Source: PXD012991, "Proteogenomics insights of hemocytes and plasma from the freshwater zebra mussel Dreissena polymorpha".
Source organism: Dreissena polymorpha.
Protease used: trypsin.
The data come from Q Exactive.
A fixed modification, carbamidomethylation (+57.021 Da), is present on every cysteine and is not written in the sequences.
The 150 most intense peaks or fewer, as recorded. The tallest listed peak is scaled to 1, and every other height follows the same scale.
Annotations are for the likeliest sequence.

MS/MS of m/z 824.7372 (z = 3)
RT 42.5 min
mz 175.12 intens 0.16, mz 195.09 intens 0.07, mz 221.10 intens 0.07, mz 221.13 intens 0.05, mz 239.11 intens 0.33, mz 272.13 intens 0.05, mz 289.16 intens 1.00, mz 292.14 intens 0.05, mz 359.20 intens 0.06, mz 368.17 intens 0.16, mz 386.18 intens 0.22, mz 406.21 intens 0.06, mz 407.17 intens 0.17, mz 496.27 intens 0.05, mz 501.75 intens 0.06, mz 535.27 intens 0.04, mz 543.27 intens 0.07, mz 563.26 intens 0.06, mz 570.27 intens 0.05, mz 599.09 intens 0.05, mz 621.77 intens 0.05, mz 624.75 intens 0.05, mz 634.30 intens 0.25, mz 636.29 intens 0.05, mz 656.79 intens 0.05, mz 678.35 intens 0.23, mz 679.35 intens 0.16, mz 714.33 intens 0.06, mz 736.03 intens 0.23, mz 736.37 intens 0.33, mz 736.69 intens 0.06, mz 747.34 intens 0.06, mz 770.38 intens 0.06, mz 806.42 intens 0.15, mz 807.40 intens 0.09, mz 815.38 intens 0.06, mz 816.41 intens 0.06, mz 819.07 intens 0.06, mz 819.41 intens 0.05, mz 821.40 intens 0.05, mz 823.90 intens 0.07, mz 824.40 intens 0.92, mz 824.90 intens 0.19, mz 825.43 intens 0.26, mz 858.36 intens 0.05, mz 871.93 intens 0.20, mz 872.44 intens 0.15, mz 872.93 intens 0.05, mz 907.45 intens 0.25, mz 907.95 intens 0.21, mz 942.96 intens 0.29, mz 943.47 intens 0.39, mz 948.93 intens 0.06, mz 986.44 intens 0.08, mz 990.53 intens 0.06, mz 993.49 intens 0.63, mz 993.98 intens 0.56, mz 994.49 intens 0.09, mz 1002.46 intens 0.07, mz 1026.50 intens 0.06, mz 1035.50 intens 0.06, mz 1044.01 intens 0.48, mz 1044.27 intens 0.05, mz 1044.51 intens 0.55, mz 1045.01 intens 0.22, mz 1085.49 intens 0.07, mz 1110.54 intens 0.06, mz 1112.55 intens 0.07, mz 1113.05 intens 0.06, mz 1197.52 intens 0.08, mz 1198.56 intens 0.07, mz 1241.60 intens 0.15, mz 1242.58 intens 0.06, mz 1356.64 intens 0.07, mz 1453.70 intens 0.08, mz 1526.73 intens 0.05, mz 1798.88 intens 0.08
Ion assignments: 175.12 = y1 +R; 289.16 = y2 +N; 634.30 = y5 +MVD; 1002.46 = y8 +RPD; 501.75 = y8²⁺; 821.40 = y15²⁺; 871.93 = y16²⁺ +T; 907.45 = y17²⁺ +A; 942.96 = y18²⁺ +A; 993.49 = y19²⁺ +T; 1044.01 = y20²⁺ +T; 1112.55 = y21²⁺ +H; 386.18 = b3 +FTH; 678.35 = b14²⁺; 272.13 = y2-NH3; 1197.52 = y10-NH3; 1035.50 = y20-NH3²⁺; 368.17 = b3-H2O; 570.27 = b5-H2O; 1026.50 = b20-NH3²⁺; 221.13 = a2; 221.10 = int TH-H2O; 239.11 = int TH; 872.44 = y16²⁺ iso1; 907.95 = y17²⁺ iso1; 943.47 = y18²⁺ iso1; 993.98 = y19²⁺ iso1; 994.49 = y19²⁺ iso2; 1113.05 = y21²⁺ iso1
Interpretation: FTHTTAATTAAALPDRPDMVDNR [high]
Precursor mass error: +1.4 ppm
Share of listed intensity explained: 53%
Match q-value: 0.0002